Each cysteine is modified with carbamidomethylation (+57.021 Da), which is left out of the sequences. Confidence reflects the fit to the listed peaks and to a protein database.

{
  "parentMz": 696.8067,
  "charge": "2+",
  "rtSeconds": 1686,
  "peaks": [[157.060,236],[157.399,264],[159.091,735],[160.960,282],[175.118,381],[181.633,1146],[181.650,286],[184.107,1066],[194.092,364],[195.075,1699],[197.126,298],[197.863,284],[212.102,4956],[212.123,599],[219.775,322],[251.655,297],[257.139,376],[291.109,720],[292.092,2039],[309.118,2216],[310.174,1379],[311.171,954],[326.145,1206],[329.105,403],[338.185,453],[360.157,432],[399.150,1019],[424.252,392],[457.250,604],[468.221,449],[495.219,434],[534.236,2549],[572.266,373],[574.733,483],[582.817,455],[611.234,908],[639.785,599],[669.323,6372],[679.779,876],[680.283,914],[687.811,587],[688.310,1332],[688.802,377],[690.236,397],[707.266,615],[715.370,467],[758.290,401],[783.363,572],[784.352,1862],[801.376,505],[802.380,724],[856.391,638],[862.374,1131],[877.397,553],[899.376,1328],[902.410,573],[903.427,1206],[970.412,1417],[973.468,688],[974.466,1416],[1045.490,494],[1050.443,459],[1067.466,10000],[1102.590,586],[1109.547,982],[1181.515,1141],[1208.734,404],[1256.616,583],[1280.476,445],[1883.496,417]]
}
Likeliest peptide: NPNPADDPDFYK - confident
Modified residues: none
Molecular formula: C62H85N15O22
Mass error: -0.4 ppm
Bonds covered: 10 of 11
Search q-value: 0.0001
Protein match: Carboxypeptidase S (CPS1, P27614)
Peak identities:
184.107 → a2
194.092 → b2-H2O
195.075 → b2-NH3
212.102 → b2
309.118 → b3-NH3
310.174 → y2
326.145 → b3
360.157 → int(PDF)
399.150 → int(PADD)
457.250 → y3
495.219 → int(PNPAD)
534.236 → y9++
572.266 → y4
611.234 → int(PADDPD)
639.785 → y11++
669.323 → y5
707.266 → b7-NH3
784.352 → y6
899.376 → y7
970.412 → y8
1050.443 → y9-NH3
1067.466 → y9
1181.515 → y10

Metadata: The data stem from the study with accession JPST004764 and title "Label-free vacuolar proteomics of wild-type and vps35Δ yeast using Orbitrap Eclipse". Sample source (organism): Saccharomyces cerevisiae. Experimental condition: strain: BY4741; material: isolated vacuoles; genotype: vps35 deletion; time: stationary phase. Peptides were generated by digestion with trypsin. For these measurements the instrument was Orbitrap Eclipse and fragmentation was done by HCD.